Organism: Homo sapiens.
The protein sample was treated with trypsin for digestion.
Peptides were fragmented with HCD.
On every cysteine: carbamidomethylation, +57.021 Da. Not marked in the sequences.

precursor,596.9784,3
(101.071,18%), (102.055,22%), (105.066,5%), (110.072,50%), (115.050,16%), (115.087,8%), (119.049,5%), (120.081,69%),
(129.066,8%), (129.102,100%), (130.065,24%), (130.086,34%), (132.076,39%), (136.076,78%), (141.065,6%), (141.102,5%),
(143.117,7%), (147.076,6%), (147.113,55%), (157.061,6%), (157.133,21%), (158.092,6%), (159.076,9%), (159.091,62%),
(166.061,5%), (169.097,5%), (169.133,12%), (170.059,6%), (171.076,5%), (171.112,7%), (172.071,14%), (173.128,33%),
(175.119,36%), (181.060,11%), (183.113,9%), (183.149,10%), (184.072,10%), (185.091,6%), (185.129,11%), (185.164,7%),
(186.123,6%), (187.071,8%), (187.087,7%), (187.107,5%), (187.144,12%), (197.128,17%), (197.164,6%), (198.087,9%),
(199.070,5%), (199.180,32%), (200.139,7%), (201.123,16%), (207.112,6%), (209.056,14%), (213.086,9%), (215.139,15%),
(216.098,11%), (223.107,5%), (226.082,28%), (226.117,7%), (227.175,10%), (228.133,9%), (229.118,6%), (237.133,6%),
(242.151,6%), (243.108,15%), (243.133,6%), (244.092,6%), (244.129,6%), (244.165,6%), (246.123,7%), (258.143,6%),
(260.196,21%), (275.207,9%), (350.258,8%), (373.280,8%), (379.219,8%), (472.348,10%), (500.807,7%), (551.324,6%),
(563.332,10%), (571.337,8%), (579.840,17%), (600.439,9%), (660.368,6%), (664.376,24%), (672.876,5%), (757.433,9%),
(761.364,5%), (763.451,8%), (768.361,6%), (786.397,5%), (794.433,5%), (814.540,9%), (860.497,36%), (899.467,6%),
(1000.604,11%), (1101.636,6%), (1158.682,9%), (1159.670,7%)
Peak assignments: y1 +K at 147.113 | y2 +L at 260.196 | y3 +I at 373.280 | y3²⁺ at 187.144 | y4 +V at 472.348 | y5 +K at 600.439 | y6²⁺ +V at 350.258 | y7 +D at 814.540 | y9 +GE at 1000.604 | y9²⁺ at 500.807 | y10 +T at 1101.636 | y10²⁺ at 551.324 | y11 +G at 1158.682 | y11²⁺ at 579.840 | y12²⁺ +W at 672.876 | b2 +NQ at 243.108 | y1-H2O at 129.102 | y1-NH3 at 130.086 | b2-NH3 at 226.082 | internal GTG-H2O at 198.087 | internal GTG at 216.098 | imm. Q at 101.071 | imm. E at 102.055 | imm. W at 159.091
Top candidate: NQN[Deamidated]SWGTGEDVKVILK
Certainty: 75%
Other contenders: NQNSWGTGEDVKVILK via the M+1 peak, probability 20%
The extra dalton could be deamidation or an isotope peak.
Source protein: Lamin-B1 (LMNB1, P20700) | Position in protein: 517-532 | Protein's organism: Homo sapiens